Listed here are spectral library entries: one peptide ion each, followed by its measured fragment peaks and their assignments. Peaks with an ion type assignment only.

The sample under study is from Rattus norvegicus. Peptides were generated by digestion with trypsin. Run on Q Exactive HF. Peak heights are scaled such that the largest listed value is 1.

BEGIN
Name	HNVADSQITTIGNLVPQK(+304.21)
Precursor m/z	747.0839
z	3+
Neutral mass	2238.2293
  Peak m/z  Intensity Annotation
  1464.745       0.11        b14
  1351.661       0.06        b13
  1237.618       0.05        b12
  1180.595       0.04        b11
  1162.584       0.07     b11-18
  1067.512       0.07        b10
  1049.501       0.27     b10-18
   966.464       0.10         b9
   948.453       0.12      b9-18
   865.416       0.20         b8
   775.500       0.07         y4
   752.333       0.24         b7
   734.322       0.05      b7-18
   676.432       1.00         y3
   659.404       0.04      y3-17
   579.379       0.18         y2
   562.352       0.06      y2-17
   537.242       0.05         b5
   451.320       0.29         y1
   351.178       0.04         b3
   305.215       0.07  whole tag
   285.156       0.06 internal NVA
   252.109       0.07         b2
   110.071       0.15     imm(H)
END
Estimated probability: 99%

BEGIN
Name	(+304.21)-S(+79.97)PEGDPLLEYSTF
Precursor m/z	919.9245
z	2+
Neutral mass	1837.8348
  Peak m/z  Intensity Annotation
  1224.641       0.08      b9-98
  1095.595       0.10      b8-98
   982.514       0.25      b7-98
   967.407       0.35         b6
   870.355       1.00         b5
   852.345       0.21      b5-18
   772.379       0.58      b5-98
   698.307       0.09         b3
   453.270       0.10 internal PLLE
   305.214       0.08  whole tag
   267.133       0.13         y2
   249.123       0.08      y2-18
   243.134       0.11 internal LE
   211.144       0.19 internal PL
   189.087       0.08 internal ST
   183.149       0.24 internal PL-28
   166.086       0.15         y1
   136.076       0.42     imm(Y)
   120.081       0.32     imm(F)
END
Estimated probability: 99%

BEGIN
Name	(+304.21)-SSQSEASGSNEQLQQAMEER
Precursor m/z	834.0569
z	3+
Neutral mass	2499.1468
  Peak m/z  Intensity Annotation
  1606.715       0.14        y14
  1519.681       0.15        y13
  1375.626       0.21        y11
  1368.621       0.40        b11
  1261.584       0.26        y10
  1132.542       0.57         y9
  1125.535       0.16         b9
  1115.516       0.20      y9-17
  1107.522       0.18      b9-18
  1038.502       0.21         b8
  1020.490       0.18      b8-18
  1004.483       0.76         y8
   981.481       0.47         b7
   963.469       0.19      b7-18
   894.449       0.94         b6
   891.399       1.00         y7
   874.373       0.25      y7-17
   823.412       0.99         b5
   805.401       0.35      b5-18
   795.417       0.15         a5
   763.340       0.65         y6
   746.315       0.13      y6-17
   694.369       0.48         b4
   676.358       0.46      b4-18
   635.282       0.55         y5
   607.337       0.56         b3
   564.245       0.42         y4
   479.279       0.13         b2
   433.204       0.33         y3
   392.246       0.12         b1
   304.161       0.33         y2
   175.119       0.39         y1
END
Estimated probability: 99%

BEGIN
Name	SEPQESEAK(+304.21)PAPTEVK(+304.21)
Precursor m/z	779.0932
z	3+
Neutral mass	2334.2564
  Peak m/z  Intensity Annotation
  2119.191       0.05        y14
  1894.076       0.09        y12
  1765.034       0.17        y11
  1678.000       0.06        y10
  1548.958       0.11         y9
  1477.921       0.19         y8
  1045.621       0.84         y7
   877.530       1.00         y5
   859.522       0.06      y5-18
   720.421       0.27 internal SEAK(+304.21)
   679.430       0.17         y3
   642.271       0.07 internal PQESEA
   633.390       0.08 internal EAK(+304.21)
   601.398       0.06 internal AK(+304.21)P
   571.235       0.11         b5
   553.225       0.05      b5-18
   550.387       0.23         y2
   504.346       0.15 internal AK(+304.21)
   451.319       0.33         y1
   442.192       0.09         b4
   424.183       0.06      b4-18
   355.161       0.34 internal EPQ
   305.214       0.25  whole tag
   258.109       0.06 internal QE
   226.118       0.47 internal PQ
   217.082       0.07         b2
   198.124       0.10 internal PQ-28
   189.087       0.10         a2
END
Estimated probability: 99%